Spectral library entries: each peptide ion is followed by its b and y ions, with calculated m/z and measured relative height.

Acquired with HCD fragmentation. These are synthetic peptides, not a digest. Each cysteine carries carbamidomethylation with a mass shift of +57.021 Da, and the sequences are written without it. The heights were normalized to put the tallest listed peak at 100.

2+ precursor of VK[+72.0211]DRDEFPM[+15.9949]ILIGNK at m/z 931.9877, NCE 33
147.113 27 y1
261.156 36 y2
300.192 9 b2
318.177 89 y3
431.261 54 y4
481.733 14 b7++
530.259 29 b8++
544.345 27 y5
571.320 3 b4
589.318 6 y10++
603.777 76 b9++
646.831 5 y11++
657.429 6 y6
660.319 18 b10++
686.347 11 b5
815.389 26 b6
901.518 6 y8
962.458 100 b7
1059.510 10 b8
1206.546 29 b9
1292.656 11 y11
1319.630 18 b10
1432.714 20 b11
1545.798 13 b12
1602.820 5 b13

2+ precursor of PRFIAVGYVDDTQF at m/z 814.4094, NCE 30
166.086 28 y1
254.161 15 b2
294.145 43 y2
371.224 5 b7++
395.193 23 y3
401.230 5 b3
452.756 11 b8++
514.314 35 b4
559.803 14 b10++
585.351 46 b5
617.317 33 b11++
667.841 27 b12++
684.419 100 b6
724.315 4 y6
731.870 19 b13++
741.441 45 b7
904.504 98 b8
1003.572 69 b9
1118.599 50 b10
1233.626 82 b11
1334.674 35 b12

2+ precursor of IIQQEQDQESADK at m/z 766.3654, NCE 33
420.209 59 y4
792.337 79 y7
1049.438 100 y9
1177.497 71 y10

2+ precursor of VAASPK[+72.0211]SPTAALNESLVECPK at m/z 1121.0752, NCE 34
147.113 57 y1
171.113 98 b2
242.150 80 b3
244.166 100 y2
329.182 88 b4
1036.022 67 y19++

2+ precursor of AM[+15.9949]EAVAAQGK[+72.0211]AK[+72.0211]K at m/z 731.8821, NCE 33
147.113 26 y1
219.080 91 b2
347.229 49 y2
348.122 100 b3
418.266 52 y3
419.159 81 b4
518.228 19 b5
589.265 10 b6
618.382 18 y4
675.404 69 y5
1044.605 4 y9

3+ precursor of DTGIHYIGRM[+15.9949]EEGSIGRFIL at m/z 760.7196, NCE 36
132.102 24 y1
217.082 34 b2
245.186 16 y2
274.103 61 b3
387.187 16 b4
507.262 5 b9++
524.246 74 b5
548.355 3 y4
605.377 29 y5
645.301 5 b11++
687.310 32 b6
712.372 8 y12++
740.882 39 y13++
797.424 68 y14++
800.394 11 b7
805.493 11 y7
862.515 50 y8
878.956 100 y15++
947.486 61 y16++
991.557 24 y9
1032.538 5 y18++
1120.600 11 y10

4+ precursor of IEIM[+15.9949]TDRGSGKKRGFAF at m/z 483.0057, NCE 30
166.086 19 y1
237.123 2 y2
243.134 24 b2
363.208 1 y6++
404.232 1 y11+++
427.256 2 y7++
476.257 4 y13+++
525.268 14 y14+++
562.963 100 y15+++
588.646 3 b16+++
597.314 3 y5
605.844 9 y11++
605.977 70 y16+++
663.357 3 y12++
713.881 18 y13++
725.409 4 y6
787.399 24 y14++

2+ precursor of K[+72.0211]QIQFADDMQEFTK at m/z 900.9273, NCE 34
147.113 11 y1
248.160 10 y2
329.182 100 b2
395.229 16 y3
442.266 30 b3
524.271 15 y4
570.325 5 b4
652.330 11 y5
717.393 4 b5
783.371 17 y6
898.398 14 y7
1013.424 16 y8
1084.462 27 y9
1231.530 36 y10
1359.589 15 y11
1472.673 22 y12

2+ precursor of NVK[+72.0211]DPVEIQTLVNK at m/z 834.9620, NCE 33
147.113 23 y1
214.119 31 b2
261.156 25 y2
360.224 13 y3
414.235 46 b3
473.308 10 y4
529.262 10 b4
570.835 14 y10++
574.356 19 y5
702.414 17 y6
815.499 17 y7
944.541 23 y8
1043.609 4 y9
1140.662 100 y10
1255.689 43 y11
1455.805 16 y12

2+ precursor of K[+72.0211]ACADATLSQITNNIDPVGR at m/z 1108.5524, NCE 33
175.119 8 y1
232.140 8 y2
272.160 12 b2
331.209 1 y3
428.262 100 y4
543.289 7 y5
656.373 3 y6
770.416 3 y7
884.458 4 y8
985.506 15 y9
1098.590 10 y10
1226.649 6 y11
1313.681 23 y12
1426.765 11 y13
1527.812 10 y14
1598.850 7 y15
1713.877 5 y16
1784.914 4 y17